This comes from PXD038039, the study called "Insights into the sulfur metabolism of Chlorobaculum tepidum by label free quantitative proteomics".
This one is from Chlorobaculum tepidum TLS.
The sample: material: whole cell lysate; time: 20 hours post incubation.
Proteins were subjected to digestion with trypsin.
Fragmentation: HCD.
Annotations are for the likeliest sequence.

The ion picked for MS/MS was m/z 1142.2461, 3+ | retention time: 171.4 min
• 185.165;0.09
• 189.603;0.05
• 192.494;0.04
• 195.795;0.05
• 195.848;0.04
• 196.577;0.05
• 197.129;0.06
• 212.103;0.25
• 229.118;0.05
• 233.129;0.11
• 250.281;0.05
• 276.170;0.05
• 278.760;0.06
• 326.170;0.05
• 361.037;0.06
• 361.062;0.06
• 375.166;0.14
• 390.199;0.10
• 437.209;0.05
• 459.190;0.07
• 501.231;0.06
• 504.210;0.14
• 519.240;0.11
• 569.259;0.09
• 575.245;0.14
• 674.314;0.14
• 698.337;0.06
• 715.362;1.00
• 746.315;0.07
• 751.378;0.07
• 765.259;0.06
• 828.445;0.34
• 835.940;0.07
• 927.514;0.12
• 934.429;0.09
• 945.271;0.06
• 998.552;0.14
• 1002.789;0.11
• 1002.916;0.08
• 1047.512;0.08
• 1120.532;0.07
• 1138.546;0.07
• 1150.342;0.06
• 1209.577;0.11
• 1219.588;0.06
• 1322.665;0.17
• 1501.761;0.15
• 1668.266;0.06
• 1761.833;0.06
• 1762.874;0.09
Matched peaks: y(3) +NEK at 390.199, y(4) +E at 519.240, y(6) +PV at 715.362, y(7) +I at 828.445, y(8) +V at 927.514, y(9) +A at 998.552, y(13) at 1501.761, y(13)^2+ at 751.378, b(2) +FK at 276.170, b(10) at 1138.546, b(11) +A at 1209.577, b(12) +L at 1322.665, y(4)-18 at 501.231, y(6)-17 at 698.337, b(10)-18 at 1120.532, int. PV at 197.129, int. PN at 212.103, int. VE at 229.118, int. VEP at 326.170, int. YPN at 375.166, int. PNYE at 504.210, int. PVENE at 569.259, int. PNYEA at 575.245, int. PNYEAV at 674.314
Best candidate: FKTATMELESALIVEPYPNYEAVIPVENEK
Assignment confidence: highly likely, 90%
Mods: none | Molecular formula: C156H242N34O50S | Monoisotopic mass: 3423.7160 Da | Precursor error: +0.1 ppm | Bond coverage: 11 of 29 | Species: Chlorobaculum tepidum | Observed mass: 3423.716 Da | Stretches of unproven order: F1-K2, T3-S10, I13-Y17, P18-E21, P25-V26, N28-K30